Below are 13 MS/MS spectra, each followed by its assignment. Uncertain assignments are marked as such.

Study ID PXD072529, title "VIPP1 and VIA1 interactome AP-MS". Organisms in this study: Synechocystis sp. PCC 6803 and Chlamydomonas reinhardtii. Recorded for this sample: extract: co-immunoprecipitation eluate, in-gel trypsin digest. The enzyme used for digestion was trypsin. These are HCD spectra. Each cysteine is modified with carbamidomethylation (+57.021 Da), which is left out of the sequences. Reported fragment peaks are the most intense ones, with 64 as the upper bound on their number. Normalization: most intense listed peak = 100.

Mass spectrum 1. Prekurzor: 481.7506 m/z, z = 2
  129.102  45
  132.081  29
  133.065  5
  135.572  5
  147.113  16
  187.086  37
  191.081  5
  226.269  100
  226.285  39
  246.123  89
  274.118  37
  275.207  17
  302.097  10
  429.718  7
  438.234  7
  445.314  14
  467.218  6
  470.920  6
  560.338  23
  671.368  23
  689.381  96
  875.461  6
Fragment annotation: none made
Assignment: unidentified

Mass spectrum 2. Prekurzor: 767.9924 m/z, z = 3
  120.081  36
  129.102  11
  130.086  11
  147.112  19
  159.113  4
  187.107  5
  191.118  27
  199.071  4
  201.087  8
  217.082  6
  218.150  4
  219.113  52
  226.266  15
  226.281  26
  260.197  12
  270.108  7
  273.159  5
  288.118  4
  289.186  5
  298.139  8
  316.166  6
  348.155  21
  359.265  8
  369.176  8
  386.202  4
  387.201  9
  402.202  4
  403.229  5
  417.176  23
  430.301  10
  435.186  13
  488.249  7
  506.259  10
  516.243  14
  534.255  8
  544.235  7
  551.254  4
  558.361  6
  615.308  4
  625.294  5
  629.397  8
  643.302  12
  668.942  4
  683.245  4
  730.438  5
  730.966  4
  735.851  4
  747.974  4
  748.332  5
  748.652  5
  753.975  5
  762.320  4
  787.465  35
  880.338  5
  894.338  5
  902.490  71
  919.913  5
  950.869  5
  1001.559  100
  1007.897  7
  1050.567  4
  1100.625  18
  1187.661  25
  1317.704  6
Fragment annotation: none made
Assignment: no confident match

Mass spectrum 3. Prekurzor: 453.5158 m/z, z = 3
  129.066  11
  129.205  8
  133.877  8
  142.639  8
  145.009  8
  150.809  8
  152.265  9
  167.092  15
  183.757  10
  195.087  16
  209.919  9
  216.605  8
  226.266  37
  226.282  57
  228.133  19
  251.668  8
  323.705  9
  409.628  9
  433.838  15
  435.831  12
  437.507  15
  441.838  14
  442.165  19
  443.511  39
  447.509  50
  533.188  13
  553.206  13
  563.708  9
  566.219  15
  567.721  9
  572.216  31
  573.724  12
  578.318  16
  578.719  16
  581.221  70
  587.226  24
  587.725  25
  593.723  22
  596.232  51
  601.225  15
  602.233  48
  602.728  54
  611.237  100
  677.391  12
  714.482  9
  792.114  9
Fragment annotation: none made
Assignment: unknown

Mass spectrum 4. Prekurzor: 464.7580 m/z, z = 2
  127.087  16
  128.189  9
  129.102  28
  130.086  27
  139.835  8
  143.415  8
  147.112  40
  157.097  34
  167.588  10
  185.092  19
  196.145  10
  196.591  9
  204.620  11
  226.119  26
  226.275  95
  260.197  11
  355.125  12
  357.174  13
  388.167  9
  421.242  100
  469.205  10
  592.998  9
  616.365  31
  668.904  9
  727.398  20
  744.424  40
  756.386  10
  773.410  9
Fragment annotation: 147.112 [y1 +K]; 260.197 [y2 +L]; 616.365 [y5 +NEL]; 744.424 [y6 +Q]; 421.242 [y7++ +P]; 185.092 [b2 +SP]; 129.102 [y1-H2O]; 130.086 [y1-NH3]; 727.398 [y6-NH3]; 157.097 [a2]; 226.119 [internal-PQ]; 357.174 [internal-NEL]; 469.205 [internal-PQNE]
Assignment: SPQNELLK (prob. 0.95)
Elemental formula: C40H69N11O14 | Theoretical neutral mass: 927.5025 Da | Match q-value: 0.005

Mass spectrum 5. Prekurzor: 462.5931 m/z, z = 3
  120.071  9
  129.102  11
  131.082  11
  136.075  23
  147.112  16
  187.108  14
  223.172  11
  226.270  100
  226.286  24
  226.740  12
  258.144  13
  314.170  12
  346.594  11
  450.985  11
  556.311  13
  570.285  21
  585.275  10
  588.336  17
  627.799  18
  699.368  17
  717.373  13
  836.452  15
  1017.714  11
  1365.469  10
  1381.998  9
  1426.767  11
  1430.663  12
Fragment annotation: 147.112 [y1 +K]; 588.336 [y5]; 717.373 [y6 +E]; 556.311 [b5]; 129.102 [y1-H2O]; 258.144 [y2-NH3]; 699.368 [y6-H2O]
Assignment: NKLAELEEALQK (prob. 0.90)
Elemental formula: C60H104N16O21 | Theoretical neutral mass: 1384.7562 Da | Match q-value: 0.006

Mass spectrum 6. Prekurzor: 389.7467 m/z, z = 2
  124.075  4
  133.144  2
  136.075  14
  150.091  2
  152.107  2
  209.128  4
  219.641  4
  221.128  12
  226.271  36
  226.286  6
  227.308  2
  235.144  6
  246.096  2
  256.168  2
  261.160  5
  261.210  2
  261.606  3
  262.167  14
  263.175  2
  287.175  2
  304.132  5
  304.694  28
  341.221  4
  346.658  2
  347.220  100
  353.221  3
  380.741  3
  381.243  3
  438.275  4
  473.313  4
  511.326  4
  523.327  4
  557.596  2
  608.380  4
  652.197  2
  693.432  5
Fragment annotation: none made
Assignment: unknown

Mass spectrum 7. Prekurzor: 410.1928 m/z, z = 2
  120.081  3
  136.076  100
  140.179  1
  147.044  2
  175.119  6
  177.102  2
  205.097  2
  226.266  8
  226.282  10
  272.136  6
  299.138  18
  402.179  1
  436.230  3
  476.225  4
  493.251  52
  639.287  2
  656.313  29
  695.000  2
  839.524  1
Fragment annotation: none made
Assignment: none found

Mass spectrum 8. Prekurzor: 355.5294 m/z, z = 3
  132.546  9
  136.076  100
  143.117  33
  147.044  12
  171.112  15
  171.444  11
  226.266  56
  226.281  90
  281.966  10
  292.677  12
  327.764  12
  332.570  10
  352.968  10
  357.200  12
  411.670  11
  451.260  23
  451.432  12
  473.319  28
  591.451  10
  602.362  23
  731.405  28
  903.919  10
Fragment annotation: 473.319 [y4]; 602.362 [y5 +E]; 731.405 [y6 +E]; 451.260 [y8++ +GL]; 292.677 [y5-H2O++]; 357.200 [y6-H2O++]; 143.117 [internal-GL-CO]; 171.112 [internal-GL]; 136.076 [imm(Y)]
Assignment: YGLEEAVKR (prob. 0.95)
Elemental formula: C47H77N13O15 | Theoretical neutral mass: 1063.5662 Da | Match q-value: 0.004

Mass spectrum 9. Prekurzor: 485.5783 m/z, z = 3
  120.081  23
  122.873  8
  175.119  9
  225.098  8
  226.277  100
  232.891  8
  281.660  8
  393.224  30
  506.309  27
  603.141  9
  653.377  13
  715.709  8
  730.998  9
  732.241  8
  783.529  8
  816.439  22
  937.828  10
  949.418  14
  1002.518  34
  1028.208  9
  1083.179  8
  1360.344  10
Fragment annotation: none made
Assignment: no peptide assigned

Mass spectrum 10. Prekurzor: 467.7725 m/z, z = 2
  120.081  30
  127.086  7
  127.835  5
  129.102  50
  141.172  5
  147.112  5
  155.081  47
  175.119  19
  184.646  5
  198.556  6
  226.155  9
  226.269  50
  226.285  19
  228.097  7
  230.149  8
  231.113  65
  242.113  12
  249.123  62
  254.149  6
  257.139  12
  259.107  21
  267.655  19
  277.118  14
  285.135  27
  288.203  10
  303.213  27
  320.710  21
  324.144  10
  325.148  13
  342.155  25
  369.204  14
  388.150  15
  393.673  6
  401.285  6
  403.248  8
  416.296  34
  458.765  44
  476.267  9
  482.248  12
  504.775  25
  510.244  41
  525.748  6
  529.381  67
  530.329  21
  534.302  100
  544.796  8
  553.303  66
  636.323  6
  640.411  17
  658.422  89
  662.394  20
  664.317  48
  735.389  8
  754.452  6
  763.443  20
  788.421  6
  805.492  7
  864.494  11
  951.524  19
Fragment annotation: 147.112 [y1 +K]; 303.213 [y2 +R]; 416.296 [y3 +I]; 529.381 [y4 +L]; 658.422 [y5 +E]; 805.492 [y6 +F]; 403.248 [y6++]; 277.118 [b2 +EF]; 788.421 [b6]; 129.102 [y1-H2O]; 640.411 [y5-H2O]; 320.710 [y5-H2O++]; 259.107 [b2-H2O]; 388.150 [b3-H2O]; 249.123 [a2]; 458.765 [p-H2O++]; 120.081 [imm(F)]
Assignment: EFELIRK (prob. 0.98)
Elemental formula: C43H71N11O12 | Theoretical neutral mass: 933.5284 Da | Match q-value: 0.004

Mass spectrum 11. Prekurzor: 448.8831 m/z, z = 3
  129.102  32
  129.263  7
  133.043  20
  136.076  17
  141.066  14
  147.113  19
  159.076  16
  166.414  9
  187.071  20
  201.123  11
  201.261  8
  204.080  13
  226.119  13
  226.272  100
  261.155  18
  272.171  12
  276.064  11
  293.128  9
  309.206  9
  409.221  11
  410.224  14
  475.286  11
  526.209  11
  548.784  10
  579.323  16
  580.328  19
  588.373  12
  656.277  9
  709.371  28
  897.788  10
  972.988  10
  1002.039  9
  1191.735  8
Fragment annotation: none made
Assignment: no confident match

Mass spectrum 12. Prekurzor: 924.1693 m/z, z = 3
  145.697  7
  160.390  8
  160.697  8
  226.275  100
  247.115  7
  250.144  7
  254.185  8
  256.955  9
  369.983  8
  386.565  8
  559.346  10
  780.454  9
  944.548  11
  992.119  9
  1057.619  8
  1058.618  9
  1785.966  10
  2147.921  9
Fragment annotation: 559.346 [y5]; 944.548 [y10]; 1057.619 [y11 +L]; 780.454 [b8]; 1058.618 [y11 isotope]
Assignment: AGVKPDVILM(ox)GTGSELELATAAAGILEK (prob. 0.60)

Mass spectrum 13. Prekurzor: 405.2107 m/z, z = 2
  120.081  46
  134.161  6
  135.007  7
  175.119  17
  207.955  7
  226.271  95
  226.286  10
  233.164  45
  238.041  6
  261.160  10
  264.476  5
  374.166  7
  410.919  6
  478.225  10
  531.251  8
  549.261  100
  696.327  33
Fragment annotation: 175.119 [y1 +R]; 478.225 [y4 +STD]; 549.261 [y5 +A]; 696.327 [y6 +F]; 261.160 [b2 +LF]; 374.166 [y3-NH3]; 531.251 [y5-H2O]; 233.164 [a2]; 120.081 [imm(F)]
Assignment: LFASTDR (prob. 0.85)
Elemental formula: C35H56N10O12 | Theoretical neutral mass: 808.4079 Da